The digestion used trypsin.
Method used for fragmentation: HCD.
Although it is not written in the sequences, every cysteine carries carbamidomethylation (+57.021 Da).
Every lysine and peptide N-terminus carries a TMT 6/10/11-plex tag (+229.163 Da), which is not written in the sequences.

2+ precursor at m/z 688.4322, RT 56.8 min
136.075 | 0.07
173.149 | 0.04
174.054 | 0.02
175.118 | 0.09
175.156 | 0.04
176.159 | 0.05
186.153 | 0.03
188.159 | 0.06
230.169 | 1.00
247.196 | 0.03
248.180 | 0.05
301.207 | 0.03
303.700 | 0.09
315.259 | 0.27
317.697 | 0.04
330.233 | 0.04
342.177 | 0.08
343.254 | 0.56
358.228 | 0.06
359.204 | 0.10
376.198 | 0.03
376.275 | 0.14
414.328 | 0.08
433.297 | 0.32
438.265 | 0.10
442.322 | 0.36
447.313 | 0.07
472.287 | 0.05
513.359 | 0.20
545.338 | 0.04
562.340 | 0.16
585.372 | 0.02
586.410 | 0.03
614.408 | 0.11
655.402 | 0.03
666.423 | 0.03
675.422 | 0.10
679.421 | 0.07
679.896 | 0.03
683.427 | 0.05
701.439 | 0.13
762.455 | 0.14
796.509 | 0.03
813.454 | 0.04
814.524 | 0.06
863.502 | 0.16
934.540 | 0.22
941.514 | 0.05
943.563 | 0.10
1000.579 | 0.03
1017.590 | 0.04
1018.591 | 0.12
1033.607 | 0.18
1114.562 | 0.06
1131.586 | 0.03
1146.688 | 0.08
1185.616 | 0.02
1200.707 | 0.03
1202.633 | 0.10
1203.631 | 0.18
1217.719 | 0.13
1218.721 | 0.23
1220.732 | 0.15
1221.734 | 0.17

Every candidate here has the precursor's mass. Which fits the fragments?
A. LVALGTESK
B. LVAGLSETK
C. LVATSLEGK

It is C, LVATSLEGK. Matching b and y ions: 8 for A, 8 for B and 16 for C.

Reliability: high
Assigned peaks: whole tag (230.169), a1 (315.259), b1 (343.254), y1 (376.275), a2 (414.328), y2 (433.297), b2 (442.322), b3 (513.359), y3 (562.340), a4 (586.410), b4 (614.408), y4 (675.422), precursor-H2O++ (679.421), b5-H2O (683.427), b5 (701.439), y5 (762.455), b6-H2O (796.509), b6 (814.524), y6 (863.502), y7 (934.540), b7 (943.563), b8 (1000.579), y8 (1033.607)